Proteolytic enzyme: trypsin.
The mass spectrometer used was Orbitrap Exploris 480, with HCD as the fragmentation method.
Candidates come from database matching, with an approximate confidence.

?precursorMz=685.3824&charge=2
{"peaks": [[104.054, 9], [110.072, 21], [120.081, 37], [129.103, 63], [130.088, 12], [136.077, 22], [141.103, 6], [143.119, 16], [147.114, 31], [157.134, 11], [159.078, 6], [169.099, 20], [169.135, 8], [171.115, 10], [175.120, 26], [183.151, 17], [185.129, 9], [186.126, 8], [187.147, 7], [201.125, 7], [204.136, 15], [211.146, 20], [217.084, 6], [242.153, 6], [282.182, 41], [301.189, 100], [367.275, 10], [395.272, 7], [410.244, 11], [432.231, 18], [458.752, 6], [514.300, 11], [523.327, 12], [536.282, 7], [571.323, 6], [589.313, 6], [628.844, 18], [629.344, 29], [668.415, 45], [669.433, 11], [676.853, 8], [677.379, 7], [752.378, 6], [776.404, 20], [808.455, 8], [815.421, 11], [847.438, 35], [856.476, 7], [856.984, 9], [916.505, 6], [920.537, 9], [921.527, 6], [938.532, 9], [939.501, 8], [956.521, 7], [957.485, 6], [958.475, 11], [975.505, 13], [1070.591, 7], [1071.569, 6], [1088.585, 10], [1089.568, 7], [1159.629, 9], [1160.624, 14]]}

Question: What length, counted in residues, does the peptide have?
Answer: The peptide has 14 residues.

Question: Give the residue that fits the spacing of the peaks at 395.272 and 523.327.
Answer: Gap: 128.055 | Match: glutamine (Q) | Residue mass: 128.059

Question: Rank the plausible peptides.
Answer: LPALQAGSSIMPGK (confidence 99%)

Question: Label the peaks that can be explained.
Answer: {"imm M": 104.054, "y1-H2O": 129.103, "y1-NH3": 130.088, "PA-CO internal": 141.103, "y1": 147.114, "AL-CO internal": 157.134, "PA internal": 169.099, "a2": 183.151, "AL internal": 185.129, "y2-H2O": 186.126, "SI internal": 201.125, "y2": 204.136, "b2": 211.146, "LQ internal": 242.153, "b3": 282.182, "y3": 301.189, "a4": 367.275, "b4": 395.272, "PALQ internal": 410.244, "y4": 432.231, "b5": 523.327, "y11-NH3++": 536.282, "y13++": 628.844, "y8": 776.404, "y9": 847.438, "b10-H2O": 920.537, "b10": 938.532, "y10-H2O": 957.485, "y10-NH3": 958.475, "y10": 975.505, "y11-NH3": 1071.569, "y11": 1088.585, "y12": 1159.629}

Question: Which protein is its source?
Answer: Aspartate ammonia-lyase (C3Y92_00845, A0A4P6HFI7, Solidesulfovibrio carbinolicus), residues 307 to 320.

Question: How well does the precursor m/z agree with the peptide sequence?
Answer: A theoretical m/z of 685.3790 puts the error at +4.9 ppm.